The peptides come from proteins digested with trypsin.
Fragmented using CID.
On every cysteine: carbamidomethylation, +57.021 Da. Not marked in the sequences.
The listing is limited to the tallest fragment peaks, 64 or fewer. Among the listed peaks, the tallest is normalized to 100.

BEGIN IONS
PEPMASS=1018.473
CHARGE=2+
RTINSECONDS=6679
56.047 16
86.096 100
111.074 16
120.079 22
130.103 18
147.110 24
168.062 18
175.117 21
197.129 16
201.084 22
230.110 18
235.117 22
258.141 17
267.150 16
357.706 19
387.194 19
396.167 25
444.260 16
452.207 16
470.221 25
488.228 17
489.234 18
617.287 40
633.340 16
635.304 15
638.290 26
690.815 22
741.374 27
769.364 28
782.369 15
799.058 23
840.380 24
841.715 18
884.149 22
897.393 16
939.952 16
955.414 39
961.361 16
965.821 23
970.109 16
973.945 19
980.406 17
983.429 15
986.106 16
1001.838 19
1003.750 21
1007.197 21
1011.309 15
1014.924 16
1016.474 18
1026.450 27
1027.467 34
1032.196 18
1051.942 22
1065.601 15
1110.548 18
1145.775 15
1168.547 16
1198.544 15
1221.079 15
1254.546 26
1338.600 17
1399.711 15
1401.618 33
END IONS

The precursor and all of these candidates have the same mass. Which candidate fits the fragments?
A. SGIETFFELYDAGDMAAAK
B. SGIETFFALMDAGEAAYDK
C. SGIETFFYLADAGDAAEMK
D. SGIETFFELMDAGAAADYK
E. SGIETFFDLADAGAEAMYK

E, i.e. SGIETFFDLADAGAEAMYK. Matched fragment ions of the b and y series: 8 for A, 8 for B, 8 for C, 8 for D and 13 for E.

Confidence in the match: almost certain
Peak assignments: 86.096 L/I immonium | 120.079 F immonium | 147.110 y1 | 258.141 b3 | 387.194 b4 | 470.221 b5-H2O | 488.228 b5 | 617.287 b6-H2O | 635.304 b6 | 769.364 y7 | 782.369 b7 | 840.380 y8 | 897.393 b8 | 955.414 y9 | 1026.450 y10 | 1254.546 y12 | 1401.618 y13